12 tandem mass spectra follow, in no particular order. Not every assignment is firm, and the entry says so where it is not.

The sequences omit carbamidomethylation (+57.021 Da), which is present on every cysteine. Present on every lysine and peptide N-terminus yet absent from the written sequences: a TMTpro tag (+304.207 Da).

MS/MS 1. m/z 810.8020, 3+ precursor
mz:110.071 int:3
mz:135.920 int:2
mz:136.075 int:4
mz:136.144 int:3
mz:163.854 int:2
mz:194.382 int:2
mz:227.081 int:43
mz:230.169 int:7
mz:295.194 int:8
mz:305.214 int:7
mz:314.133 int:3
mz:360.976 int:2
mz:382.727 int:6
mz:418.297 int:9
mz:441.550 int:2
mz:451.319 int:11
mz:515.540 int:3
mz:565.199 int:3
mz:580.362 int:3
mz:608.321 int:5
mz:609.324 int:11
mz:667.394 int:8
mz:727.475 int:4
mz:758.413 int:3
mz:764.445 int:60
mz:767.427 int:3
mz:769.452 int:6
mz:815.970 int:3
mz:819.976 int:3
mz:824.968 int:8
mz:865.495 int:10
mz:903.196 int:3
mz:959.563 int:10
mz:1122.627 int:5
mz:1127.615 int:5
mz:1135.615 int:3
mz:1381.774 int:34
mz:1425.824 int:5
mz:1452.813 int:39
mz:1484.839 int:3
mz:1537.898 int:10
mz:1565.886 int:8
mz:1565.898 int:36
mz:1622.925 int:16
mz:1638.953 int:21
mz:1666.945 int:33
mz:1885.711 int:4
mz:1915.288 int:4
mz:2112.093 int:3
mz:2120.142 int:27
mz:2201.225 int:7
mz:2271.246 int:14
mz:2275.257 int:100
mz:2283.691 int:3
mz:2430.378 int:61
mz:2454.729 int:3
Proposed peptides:
  IFSRPAYIEALTPSEK (confidence 99%)
Mods: only the fixed ones | Explained intensity: 54% | Backbone bonds with an ion: 8 of 15
Ions assigned: 2430.378 = p, 764.445 = y4, 1452.813 = b10, 1565.898 = b11, 1381.774 = b9, 1666.945 = b12, 1638.953 = a12, 451.319 = y1, 1537.898 = a11, 865.495 = y5, 959.563 = b6-NH3, 418.297 = b1, 824.968 = b12-H2O^2+, 667.394 = y3, 305.214 = tag ion, 382.727 = y4^2+, 1122.627 = b7-NH3, 136.075 = immonium Y, 580.362 = y2, 314.133 = PSE internal

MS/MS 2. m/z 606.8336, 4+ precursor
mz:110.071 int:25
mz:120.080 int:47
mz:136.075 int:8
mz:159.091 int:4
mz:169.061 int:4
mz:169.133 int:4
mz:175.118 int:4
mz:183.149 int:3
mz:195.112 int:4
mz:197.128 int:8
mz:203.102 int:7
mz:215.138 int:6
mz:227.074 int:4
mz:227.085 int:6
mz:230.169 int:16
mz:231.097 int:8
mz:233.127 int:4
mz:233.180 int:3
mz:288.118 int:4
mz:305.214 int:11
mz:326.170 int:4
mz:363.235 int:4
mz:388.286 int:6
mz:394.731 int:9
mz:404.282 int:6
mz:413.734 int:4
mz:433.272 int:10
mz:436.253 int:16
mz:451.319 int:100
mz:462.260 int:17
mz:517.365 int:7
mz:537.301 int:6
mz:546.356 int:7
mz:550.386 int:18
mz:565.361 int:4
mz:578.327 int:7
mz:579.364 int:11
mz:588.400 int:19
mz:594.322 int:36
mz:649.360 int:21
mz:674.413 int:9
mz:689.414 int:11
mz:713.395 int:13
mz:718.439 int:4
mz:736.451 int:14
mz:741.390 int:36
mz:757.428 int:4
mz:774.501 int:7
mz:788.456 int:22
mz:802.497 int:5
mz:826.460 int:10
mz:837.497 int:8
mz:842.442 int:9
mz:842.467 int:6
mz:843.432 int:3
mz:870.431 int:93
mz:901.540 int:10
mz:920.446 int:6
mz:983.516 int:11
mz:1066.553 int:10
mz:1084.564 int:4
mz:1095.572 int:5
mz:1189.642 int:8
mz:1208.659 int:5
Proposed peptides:
  MAAAPASFDSAPVPIEGGK (confidence 90%)
Mods: only the fixed ones | Explained intensity: 26% | Backbone bonds with an ion: 5 of 18
Ions assigned: 451.319 = y1, 120.080 = immonium F, 649.360 = b4, 436.253 = b1, 305.214 = tag ion, 578.327 = b3, 565.361 = y3

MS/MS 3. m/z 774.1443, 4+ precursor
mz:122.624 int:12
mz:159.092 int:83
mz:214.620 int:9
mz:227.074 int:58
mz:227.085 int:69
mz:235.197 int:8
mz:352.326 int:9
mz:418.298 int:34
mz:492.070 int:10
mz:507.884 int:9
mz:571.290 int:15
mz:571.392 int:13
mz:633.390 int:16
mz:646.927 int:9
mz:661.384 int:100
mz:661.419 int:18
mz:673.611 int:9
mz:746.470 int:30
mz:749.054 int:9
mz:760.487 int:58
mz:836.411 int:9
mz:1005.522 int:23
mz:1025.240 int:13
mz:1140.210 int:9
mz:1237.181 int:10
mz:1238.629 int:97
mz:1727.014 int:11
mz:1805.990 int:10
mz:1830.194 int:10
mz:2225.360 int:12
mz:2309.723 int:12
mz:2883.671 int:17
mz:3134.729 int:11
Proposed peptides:
  LVSGVWTGTM(+15.99)CLTEPHCGTDLGILR (confidence 90%)
Mods: oxidation on M10 | Explained intensity: 39% | Backbone bonds with an ion: 6 of 24
Ions assigned: 1238.629 = y11, 159.092 = immonium W, 760.487 = b5, 418.298 = b1, 661.419 = b4, 571.290 = y10^2+, 571.392 = y5

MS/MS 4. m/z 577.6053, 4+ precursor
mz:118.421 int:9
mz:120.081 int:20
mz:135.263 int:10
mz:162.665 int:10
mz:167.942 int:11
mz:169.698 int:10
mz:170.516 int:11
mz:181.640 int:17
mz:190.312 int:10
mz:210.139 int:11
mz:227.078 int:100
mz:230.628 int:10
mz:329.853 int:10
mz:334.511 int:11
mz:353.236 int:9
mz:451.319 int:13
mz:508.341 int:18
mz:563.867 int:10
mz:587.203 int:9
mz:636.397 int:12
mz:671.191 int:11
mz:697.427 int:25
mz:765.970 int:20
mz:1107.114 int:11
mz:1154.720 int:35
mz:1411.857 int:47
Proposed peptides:
  SRPLPVTVLSGFLGAGK (confidence 90%)
Mods: only the fixed ones | Explained intensity: 36% | Backbone bonds with an ion: 5 of 16
Ions assigned: 1411.857 = b11, 1154.720 = b8, 697.427 = b11-H2O^2+, 120.081 = immonium F, 508.341 = y2, 451.319 = y1, 636.397 = y4

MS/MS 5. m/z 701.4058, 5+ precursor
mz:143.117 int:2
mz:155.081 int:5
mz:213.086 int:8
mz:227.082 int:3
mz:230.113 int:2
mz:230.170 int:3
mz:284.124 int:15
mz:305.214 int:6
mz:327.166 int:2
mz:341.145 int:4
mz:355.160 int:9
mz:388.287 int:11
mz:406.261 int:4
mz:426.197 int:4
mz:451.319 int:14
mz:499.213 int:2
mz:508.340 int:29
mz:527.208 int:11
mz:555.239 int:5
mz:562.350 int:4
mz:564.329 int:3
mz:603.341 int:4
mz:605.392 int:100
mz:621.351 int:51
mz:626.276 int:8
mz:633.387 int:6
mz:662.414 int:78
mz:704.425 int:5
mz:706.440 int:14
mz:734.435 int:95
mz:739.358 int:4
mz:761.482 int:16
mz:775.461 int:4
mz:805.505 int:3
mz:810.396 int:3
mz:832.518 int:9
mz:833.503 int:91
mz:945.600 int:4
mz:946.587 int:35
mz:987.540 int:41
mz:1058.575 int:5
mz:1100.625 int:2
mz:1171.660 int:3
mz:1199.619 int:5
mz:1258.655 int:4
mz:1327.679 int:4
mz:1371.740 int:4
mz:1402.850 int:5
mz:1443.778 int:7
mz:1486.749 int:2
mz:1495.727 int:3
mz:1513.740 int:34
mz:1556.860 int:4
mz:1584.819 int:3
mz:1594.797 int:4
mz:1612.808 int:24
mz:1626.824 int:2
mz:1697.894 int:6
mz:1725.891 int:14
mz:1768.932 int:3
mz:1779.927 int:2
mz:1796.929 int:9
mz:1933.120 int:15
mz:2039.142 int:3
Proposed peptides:
  TASGIVIPDAAAEKPDQGEVLAVGPGK (confidence 99%)
Mods: only the fixed ones | Explained intensity: 74% | Backbone bonds with an ion: 14 of 26
Ions assigned: 605.392 = y3, 734.435 = b5, 833.503 = b6, 662.414 = y4, 621.351 = b4, 946.587 = b7, 508.340 = y2, 761.482 = y5, 1933.120 = b14, 284.124 = PDA internal, 451.319 = y1, 706.440 = a5, 527.208 = PDQGE internal, 832.518 = y6, 355.160 = PDAA internal, 213.086 = PD internal, 626.276 = PDQGEV internal, 633.387 = AEK internal, 305.214 = tag ion, 555.239 = PDAAAE internal, 704.425 = AAEK internal, 155.081 = GP internal, 341.145 = PDQ internal, 562.350 = EK internal, 426.197 = PDAAA internal, 945.600 = y7, 603.341 = b4-H2O, 406.261 = b1, 805.505 = a6, 564.329 = b3

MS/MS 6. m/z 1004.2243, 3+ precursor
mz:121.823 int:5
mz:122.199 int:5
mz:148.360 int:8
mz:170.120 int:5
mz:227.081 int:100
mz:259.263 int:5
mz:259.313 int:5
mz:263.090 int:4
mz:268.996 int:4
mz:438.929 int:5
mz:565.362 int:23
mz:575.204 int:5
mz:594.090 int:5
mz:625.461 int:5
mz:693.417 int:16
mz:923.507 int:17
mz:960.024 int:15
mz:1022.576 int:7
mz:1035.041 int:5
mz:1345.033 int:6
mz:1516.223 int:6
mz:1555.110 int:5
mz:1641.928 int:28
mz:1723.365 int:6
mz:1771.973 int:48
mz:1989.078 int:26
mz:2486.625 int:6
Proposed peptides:
  VLKDEGYIDEFAVTEQGGK (confidence 90%)
Mods: only the fixed ones | Explained intensity: 32% | Backbone bonds with an ion: 5 of 18
Ions assigned: 1641.928 = b9, 1989.078 = b12, 565.362 = y3, 923.507 = y6, 693.417 = y4, 1022.576 = y7

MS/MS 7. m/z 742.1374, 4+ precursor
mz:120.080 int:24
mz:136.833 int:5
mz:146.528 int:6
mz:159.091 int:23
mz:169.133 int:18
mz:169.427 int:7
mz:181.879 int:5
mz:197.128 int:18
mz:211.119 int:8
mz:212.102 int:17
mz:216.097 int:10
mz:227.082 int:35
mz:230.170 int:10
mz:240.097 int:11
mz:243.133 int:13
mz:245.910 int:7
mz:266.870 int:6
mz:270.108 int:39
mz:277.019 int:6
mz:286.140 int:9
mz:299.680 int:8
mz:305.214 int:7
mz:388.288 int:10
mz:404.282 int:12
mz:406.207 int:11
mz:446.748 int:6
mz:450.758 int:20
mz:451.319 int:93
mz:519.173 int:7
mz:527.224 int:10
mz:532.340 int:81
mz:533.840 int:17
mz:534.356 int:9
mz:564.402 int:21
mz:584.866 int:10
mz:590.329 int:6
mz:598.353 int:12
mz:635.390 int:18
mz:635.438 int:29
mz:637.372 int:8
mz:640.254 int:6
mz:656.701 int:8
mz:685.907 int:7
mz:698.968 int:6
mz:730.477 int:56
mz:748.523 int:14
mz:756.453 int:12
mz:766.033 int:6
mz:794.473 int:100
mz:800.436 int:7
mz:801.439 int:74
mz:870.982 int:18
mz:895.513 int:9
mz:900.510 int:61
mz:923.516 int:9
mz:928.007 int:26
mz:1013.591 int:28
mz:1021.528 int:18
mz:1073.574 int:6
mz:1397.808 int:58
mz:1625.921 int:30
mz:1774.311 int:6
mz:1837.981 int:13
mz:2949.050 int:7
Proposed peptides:
  VQPGDVLVADMTDPNWEPVM(+15.99)K (confidence 90%)
Mods: oxidation on M20 | Explained intensity: 50% | Backbone bonds with an ion: 9 of 20
Ions assigned: 794.473 = y4, 451.319 = y1, 532.340 = b2, 801.439 = b5, 900.510 = b6, 730.477 = y4-CH4SO, 270.108 = PGD internal, 1013.591 = b7, 159.091 = immonium W, 404.282 = b1, 598.353 = y2, 527.224 = PNWE internal, 534.356 = y2-CH4SO, 286.140 = VAD internal, 923.516 = y5, 299.680 = y2^2+, 305.214 = tag ion

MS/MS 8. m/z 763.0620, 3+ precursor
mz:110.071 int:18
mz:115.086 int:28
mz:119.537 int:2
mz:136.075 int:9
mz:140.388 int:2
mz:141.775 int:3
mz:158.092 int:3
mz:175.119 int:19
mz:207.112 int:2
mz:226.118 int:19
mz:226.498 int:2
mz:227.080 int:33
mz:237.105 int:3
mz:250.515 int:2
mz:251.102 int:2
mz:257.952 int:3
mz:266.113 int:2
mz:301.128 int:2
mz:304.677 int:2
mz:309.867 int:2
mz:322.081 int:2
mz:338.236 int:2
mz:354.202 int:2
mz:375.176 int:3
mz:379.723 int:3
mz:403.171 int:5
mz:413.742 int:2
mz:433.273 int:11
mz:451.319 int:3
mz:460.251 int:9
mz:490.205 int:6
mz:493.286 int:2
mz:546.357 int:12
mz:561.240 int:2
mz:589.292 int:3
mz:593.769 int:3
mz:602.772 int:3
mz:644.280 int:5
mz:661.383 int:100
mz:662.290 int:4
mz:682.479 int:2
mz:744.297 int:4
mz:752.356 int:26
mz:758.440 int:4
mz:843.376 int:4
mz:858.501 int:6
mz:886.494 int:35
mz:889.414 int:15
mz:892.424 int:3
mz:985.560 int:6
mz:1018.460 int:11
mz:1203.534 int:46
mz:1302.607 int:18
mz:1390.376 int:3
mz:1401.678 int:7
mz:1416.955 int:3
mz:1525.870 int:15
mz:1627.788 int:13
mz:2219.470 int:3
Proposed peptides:
  QLDPQVVGQEHYEVADR (confidence 99%)
Mods: only the fixed ones | Explained intensity: 67% | Backbone bonds with an ion: 13 of 16
Ions assigned: 661.383 = b3, 1203.534 = y10, 886.494 = b5, 752.356 = y6, 175.119 = y1, 226.118 = PQ internal, 1302.607 = y11, 110.071 = immonium H, 889.414 = y7, 546.357 = b2, 1018.460 = y8, 433.273 = b1, 136.075 = immonium Y, 460.251 = y4, 1401.678 = y12, 985.560 = b6, 858.501 = a5, 758.440 = b4, 589.292 = y5, 158.092 = y1-NH3, 301.128 = HY internal

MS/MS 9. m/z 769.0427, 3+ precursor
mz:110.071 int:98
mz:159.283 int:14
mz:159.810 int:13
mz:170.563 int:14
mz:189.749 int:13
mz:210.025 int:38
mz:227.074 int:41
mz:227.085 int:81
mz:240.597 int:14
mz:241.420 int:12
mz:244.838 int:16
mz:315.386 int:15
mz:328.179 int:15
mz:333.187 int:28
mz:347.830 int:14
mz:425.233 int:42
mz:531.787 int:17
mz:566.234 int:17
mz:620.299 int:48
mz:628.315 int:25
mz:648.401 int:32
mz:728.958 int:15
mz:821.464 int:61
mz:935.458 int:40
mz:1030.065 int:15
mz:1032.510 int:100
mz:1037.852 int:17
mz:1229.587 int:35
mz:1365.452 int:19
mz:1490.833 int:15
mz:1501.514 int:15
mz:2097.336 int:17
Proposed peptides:
  FM(+15.99)LHYNM(+15.99)PPFATGETGR (confidence 90%)
Mods: oxidation on M2 and oxidation on M7 | Explained intensity: 44% | Backbone bonds with an ion: 5 of 16
Ions assigned: 1032.510 = y10, 110.071 = immonium H, 620.299 = y6, 425.233 = b4^2+, 935.458 = y9, 1229.587 = y12-CH4SO, 648.401 = b3-CH4SO, 333.187 = y3

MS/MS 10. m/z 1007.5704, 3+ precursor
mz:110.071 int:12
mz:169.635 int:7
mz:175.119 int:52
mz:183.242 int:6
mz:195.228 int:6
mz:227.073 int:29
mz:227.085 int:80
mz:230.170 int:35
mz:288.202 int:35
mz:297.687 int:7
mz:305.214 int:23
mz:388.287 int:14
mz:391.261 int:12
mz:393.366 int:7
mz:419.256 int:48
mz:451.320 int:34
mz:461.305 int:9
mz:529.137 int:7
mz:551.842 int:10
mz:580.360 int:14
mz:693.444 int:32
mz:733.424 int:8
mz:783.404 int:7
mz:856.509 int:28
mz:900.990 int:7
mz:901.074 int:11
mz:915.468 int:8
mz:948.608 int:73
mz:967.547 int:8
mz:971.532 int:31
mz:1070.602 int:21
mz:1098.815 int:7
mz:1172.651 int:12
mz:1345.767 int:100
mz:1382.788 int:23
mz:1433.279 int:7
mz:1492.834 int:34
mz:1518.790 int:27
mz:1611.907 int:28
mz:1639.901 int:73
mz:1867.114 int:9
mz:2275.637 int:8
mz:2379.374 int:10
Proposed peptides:
  NPKPGQDFFPLTVDYLEK (confidence 99%)
Mods: only the fixed ones | Explained intensity: 55% | Backbone bonds with an ion: 12 of 17
Ions assigned: 1345.767 = b7, 1639.901 = b9, 948.608 = b3, 419.256 = b1, 451.320 = y1, 1492.834 = b8, 693.444 = y3, 971.532 = y5, 856.509 = y4, 1611.907 = a9, 305.214 = tag ion, 1070.602 = y6, 580.360 = y2, 391.261 = a1, 551.842 = b5^2+

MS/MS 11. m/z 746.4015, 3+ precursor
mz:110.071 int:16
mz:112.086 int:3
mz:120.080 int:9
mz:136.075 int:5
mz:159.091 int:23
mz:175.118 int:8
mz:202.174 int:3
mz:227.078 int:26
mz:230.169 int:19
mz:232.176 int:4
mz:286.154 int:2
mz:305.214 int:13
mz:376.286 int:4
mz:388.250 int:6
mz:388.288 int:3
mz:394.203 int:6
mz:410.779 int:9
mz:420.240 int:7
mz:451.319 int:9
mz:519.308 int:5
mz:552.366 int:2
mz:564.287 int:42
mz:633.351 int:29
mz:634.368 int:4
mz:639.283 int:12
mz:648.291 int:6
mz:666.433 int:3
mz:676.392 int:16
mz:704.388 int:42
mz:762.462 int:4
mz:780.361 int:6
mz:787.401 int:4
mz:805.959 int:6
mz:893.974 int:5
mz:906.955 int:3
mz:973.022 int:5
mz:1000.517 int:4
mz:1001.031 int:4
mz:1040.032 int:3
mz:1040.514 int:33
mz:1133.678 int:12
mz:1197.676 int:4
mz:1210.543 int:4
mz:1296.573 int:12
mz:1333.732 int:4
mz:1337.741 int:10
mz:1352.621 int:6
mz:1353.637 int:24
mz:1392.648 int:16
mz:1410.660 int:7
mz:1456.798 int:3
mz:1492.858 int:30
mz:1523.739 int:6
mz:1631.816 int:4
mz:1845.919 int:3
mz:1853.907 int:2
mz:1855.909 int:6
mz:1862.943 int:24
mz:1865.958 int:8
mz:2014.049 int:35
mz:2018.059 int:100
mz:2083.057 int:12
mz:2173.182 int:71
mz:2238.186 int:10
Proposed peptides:
  M(+15.99)KPTDLFTDFQNR (confidence 90%)
Mods: oxidation on M1 | Explained intensity: 19% | Backbone bonds with an ion: 5 of 12
Ions assigned: 564.287 = y4, 1040.514 = y8, 1353.637 = y11, 305.214 = tag ion, 1133.678 = b5-CH4SO, 120.080 = immonium F, 175.118 = y1, 780.361 = y6, 1197.676 = b5, 112.086 = immonium R-NH3

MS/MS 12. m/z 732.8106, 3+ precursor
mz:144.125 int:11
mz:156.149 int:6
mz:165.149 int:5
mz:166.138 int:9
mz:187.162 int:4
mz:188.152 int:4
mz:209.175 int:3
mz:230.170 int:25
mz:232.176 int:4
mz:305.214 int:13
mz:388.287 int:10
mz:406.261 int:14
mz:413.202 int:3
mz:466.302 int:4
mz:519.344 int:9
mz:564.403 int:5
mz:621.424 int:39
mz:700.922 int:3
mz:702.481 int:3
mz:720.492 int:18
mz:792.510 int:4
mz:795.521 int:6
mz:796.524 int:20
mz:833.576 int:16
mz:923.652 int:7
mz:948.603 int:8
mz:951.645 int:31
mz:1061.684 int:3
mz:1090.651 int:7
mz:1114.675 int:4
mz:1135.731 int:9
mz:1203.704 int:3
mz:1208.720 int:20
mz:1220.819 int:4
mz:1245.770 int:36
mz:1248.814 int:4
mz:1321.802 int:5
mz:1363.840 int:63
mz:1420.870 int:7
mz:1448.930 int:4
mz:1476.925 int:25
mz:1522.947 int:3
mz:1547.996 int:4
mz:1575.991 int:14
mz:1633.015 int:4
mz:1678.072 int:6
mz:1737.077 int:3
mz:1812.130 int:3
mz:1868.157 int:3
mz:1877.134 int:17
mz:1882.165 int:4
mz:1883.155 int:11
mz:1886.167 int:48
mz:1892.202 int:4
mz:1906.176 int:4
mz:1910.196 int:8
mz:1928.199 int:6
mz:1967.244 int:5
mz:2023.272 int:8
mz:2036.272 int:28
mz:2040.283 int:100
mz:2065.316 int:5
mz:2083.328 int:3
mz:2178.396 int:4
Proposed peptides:
  TIKPSLDLVGKI (confidence 80%)
  TLKPSLDLVGKI (confidence 15%)
I/L variants: identical fragment masses.
Ions assigned, taking the likeliest candidate: 1363.840 = b7, 621.424 = y3, 1245.770 = y9, 951.645 = b3, 1476.925 = b8, 720.492 = y4, 833.576 = y5, 406.261 = b1, 1575.991 = b9, 305.214 = tag ion, 1135.731 = b5, 519.344 = b2, 948.603 = y6, 923.652 = a3, 1678.072 = y10, 2065.316 = b11, 564.403 = y2, 1248.814 = b6, 1547.996 = a9, 1448.930 = a8, 1633.015 = b10, 1220.819 = a6, 413.202 = PSLD internal, 1061.684 = y7, 702.481 = y4-H2O

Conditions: Proteins were cut into peptides with trypsin. Spectrometer: Orbitrap Exploris 480. Peaks come from MaxQuant's processed lists, in which most multiply charged fragments are given as 1+.